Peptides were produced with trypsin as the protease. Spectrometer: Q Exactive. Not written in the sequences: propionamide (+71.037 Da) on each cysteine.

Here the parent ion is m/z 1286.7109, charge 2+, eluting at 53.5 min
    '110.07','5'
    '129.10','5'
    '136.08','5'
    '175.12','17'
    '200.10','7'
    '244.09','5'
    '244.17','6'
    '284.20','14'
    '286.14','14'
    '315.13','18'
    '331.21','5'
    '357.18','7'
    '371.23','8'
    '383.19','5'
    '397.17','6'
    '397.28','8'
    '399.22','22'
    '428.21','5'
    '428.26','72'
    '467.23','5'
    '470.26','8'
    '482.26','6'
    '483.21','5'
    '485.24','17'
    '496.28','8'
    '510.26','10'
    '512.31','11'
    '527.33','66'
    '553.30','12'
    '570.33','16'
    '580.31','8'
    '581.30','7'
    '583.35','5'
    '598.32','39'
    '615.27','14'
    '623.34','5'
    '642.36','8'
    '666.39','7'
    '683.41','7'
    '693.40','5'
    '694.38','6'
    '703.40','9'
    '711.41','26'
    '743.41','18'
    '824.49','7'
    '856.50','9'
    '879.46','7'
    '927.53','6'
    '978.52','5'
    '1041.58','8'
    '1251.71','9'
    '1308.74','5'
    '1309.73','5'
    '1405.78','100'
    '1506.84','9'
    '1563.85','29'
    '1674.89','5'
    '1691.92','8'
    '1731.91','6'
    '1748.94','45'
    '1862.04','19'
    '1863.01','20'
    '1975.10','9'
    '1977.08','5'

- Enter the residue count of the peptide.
  A total of 26 residues.

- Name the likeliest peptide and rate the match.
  {"AQDLGIIIGQGTPGPLNAITDVPGVR": "99%"}

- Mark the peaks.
  y1 (175.12), b2 (200.10), int. QD (244.09), int. LGI (284.20), int. DLG (286.14), b3 (315.13), y3 (331.21), int. QDL (357.18), int. LGII (397.28), int. DLGI (399.22), b4 (428.21), y4 (428.26), b5-H2O (467.23), b5 (485.24), y5 (527.33), a6 (570.33), b6-H2O (580.31), b6-NH3 (581.30), b6 (598.32), y6 (642.36), a7 (683.41), b7-H2O (693.40), b7-NH3 (694.38), y14++ (703.40), b7 (711.41), y7 (743.41), b8 (824.49), y8 (856.50), y9 (927.53), y10 (1041.58), y12 (1251.71), y13 (1308.74), y14 (1405.78), y15 (1506.84), y16 (1563.85), y17-NH3 (1674.89), y17 (1691.92), y18-NH3 (1731.91), y18 (1748.94), y19 (1862.04), y20 (1975.10)

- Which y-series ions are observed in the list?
  y1, y3, y4, y5, y6, y7, y8, y9, y10, y12, y13, y14, y15, y16, y17, y18, y19 and y20.

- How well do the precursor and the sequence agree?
  We calculate m/z 1286.7083, so the error is +2.0 ppm.

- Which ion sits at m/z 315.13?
  The peak at m/z 315.13 comes from b3, that is, the first 3 residues (AQD), charge 1+.